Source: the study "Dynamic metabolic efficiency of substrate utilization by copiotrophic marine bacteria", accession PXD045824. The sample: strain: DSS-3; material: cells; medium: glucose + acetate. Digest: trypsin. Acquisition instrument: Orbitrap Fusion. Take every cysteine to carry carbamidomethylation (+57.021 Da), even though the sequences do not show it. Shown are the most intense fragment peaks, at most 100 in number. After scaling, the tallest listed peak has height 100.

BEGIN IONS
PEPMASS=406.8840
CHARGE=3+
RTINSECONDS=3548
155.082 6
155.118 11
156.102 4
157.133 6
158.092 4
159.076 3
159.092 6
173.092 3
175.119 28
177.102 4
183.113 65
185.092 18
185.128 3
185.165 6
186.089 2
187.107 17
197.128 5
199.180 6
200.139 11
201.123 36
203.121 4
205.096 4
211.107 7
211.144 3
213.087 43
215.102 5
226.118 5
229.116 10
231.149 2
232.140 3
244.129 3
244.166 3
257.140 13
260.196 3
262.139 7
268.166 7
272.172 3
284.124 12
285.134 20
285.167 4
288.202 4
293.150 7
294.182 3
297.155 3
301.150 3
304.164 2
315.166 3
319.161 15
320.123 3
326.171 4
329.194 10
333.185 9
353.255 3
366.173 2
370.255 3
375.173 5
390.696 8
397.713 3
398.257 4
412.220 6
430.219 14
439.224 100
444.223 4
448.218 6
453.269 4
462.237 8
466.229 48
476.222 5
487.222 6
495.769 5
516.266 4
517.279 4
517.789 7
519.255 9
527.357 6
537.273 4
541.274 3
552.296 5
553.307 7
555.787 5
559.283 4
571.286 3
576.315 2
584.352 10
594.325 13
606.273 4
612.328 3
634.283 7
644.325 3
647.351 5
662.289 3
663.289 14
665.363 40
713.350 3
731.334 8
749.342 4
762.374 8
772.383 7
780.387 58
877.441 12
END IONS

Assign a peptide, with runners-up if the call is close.
- EVLPDAKFGDK (99%)

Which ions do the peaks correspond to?
mz,ion
262.139,y2
319.161,y3
466.229,y4
594.325,y5
665.363,y6
333.185,y6++
780.387,y7
390.696,y7++
877.441,y8
439.224,y8++
293.150,y8+++
495.769,y9++
229.116,b2
244.129,y2-H2O
301.150,y3-H2O
448.218,y4-H2O
576.315,y5-H2O
647.351,y6-H2O
762.374,y7-H2O
430.219,y8-H2O++
211.107,b2-H2O
201.123,a2
177.102,FG-CO internal
185.092,PD-CO internal
200.139,AK internal
205.096,FG internal
211.144,LP internal
213.087,PD internal
284.124,PDA internal
315.166,DAK internal
320.123,FGD internal
326.171,LPD internal
412.220,PDAK internal
462.237,DAKF internal
559.283,PDAKF internal